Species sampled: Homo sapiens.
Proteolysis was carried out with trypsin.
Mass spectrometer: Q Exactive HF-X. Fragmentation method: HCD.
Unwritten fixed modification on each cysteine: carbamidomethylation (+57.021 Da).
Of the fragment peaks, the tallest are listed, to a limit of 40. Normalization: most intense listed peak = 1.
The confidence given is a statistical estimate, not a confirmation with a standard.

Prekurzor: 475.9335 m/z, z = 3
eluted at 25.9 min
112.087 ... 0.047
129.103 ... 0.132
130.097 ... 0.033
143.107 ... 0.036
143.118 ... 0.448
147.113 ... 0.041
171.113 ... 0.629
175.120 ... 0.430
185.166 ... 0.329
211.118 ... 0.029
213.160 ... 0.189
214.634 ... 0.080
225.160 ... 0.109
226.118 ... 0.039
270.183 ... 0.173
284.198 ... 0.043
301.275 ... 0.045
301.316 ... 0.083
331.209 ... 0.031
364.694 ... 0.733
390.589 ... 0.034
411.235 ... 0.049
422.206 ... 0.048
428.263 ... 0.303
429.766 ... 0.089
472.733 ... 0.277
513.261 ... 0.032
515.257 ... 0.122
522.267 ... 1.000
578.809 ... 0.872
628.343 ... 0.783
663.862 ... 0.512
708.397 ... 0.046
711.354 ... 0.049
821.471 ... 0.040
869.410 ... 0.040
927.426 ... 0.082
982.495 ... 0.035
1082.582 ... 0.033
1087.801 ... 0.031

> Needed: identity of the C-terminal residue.
R = arginine.

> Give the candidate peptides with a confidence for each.
VAVIVTDGRPQDR
How sure: very high

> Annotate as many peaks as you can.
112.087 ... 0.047 [imm R-NH3]
129.103 ... 0.132 [?]
130.097 ... 0.033 [?]
143.107 ... 0.036 [?]
143.118 ... 0.448 [a2]
147.113 ... 0.041 [?]
171.113 ... 0.629 [b2]
175.120 ... 0.430 [y1]
185.166 ... 0.329 [int VI-CO]
211.118 ... 0.029 [?]
213.160 ... 0.189 [int VI]
214.634 ... 0.080 [?]
225.160 ... 0.109 [?]
226.118 ... 0.039 [int PQ]
270.183 ... 0.173 [b3]
284.198 ... 0.043 [int AVI]
301.275 ... 0.045 [?]
301.316 ... 0.083 [?]
331.209 ... 0.031 [?]
364.694 ... 0.733 [y6(2+)]
390.589 ... 0.034 [?]
411.235 ... 0.049 [?]
422.206 ... 0.048 [y7(2+)]
428.263 ... 0.303 [?]
429.766 ... 0.089 [?]
472.733 ... 0.277 [y8(2+)]
513.261 ... 0.032 [y9-H2O(2+)]
515.257 ... 0.122 [y4]
522.267 ... 1.000 [y9(2+)]
578.809 ... 0.872 [y10(2+)]
628.343 ... 0.783 [y11(2+)]
663.862 ... 0.512 [y12(2+)]
708.397 ... 0.046 [?]
711.354 ... 0.049 [y6-NH3]
821.471 ... 0.040 [?]
869.410 ... 0.040 [?]
927.426 ... 0.082 [y8-NH3]
982.495 ... 0.035 [?]
1082.582 ... 0.033 [?]
1087.801 ... 0.031 [?]

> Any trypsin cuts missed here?
Missed sites: 0.